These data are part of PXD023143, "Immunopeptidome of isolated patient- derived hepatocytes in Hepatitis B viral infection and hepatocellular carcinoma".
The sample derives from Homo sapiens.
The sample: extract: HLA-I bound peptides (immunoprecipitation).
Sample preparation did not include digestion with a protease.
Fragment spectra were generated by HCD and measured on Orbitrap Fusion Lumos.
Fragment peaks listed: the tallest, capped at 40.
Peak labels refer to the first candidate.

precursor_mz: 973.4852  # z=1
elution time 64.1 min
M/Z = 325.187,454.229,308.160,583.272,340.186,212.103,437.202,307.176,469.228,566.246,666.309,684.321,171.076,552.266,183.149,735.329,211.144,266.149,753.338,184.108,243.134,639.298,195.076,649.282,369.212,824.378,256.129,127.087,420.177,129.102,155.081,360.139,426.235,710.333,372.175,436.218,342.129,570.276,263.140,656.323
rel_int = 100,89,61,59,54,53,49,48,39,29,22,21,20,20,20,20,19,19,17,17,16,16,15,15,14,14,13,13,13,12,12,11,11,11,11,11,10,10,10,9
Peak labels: internal PL-CO 183.15, a2 184.11, internal PL 211.14, b2 212.10, internal LE 243.13, b3 325.19, internal PLE 340.19, internal EET-H2O 342.13, internal EET 360.14, internal LEE 372.18, a4 426.24, b4-H2O 436.22, b4-NH3 437.20, b4 454.23, internal PLEE 469.23, b5-NH3 566.25, internal PLEET 570.28, b5 583.27, a6 656.32, b6-H2O 666.31, b6 684.32, b7-H2O 753.34, b8-H2O 824.38
Leading candidate: NPLEETSAL
Probability correct: 99%
Mods: none | Molecular formula: C41H68N10O17 | Calculated mass: 972.4764 Da | From protein: Mucin-20 (MUC20, Q8N307) | Protein positions: 528-536 | Organism: Homo sapiens | Measured neutral mass: 972.478 Da | Order not fixed by the main ion series: N1-P2, S7-L9